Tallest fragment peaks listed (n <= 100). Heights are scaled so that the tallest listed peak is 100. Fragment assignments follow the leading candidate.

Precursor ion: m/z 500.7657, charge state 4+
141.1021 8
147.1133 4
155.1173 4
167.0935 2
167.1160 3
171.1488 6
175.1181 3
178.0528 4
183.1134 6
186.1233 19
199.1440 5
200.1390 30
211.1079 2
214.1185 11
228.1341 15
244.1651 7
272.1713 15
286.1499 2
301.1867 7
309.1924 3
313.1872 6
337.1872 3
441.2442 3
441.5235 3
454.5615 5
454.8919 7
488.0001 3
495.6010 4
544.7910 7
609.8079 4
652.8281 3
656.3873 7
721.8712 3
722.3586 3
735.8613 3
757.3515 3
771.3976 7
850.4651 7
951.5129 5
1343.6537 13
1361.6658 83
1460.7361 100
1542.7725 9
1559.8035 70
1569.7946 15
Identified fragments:
y1 +R: 175.1181
y2 +P: 272.1713
y6: 656.3873
y7 +H[Carbamidomethyl]: 850.4651
y8 +T: 951.5129
y9^2 +H: 544.7910
y11^2 +SE: 652.8281
y12 +G: 1361.6658
y12^3: 454.5615
y13 +V: 1460.7361
y14 +V: 1559.8035
b2 +NL: 228.1341
b4 +NV: 441.2442
y12-18: 1343.6537
y13-18^2: 721.8712
y13-17^2: 722.3586
y14-17: 1542.7725
y14-18^2: 771.3976
b2-17: 211.1079
a2: 200.1390
int(VV-28): 171.1488
int(NV-28): 186.1233
int(VV): 199.1440
int(NV): 214.1185
int(NVV): 313.1872
y12^3 13C: 454.8919
Candidate peptides: {"NLNVVVGSEHTH[Carbamidomethyl]GAQKPR": "70%", "other": "30%"}

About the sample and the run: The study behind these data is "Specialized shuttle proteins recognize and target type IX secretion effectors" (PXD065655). Sample from Flavobacterium johnsoniae. Sample conditions: strain: CJ1827 (streptomycin-resistant derivative of ATCC 17061); material: cell lysate; medium: Casitone Yeast Extract (CYE); extract: anti-GFP co-immunoprecipitation after DSSO cross-linking. Protease: trypsin. The spectra were recorded on Q Exactive Plus. Fragment m/z values are singly charged equivalents where a charge could be assigned, and as recorded otherwise.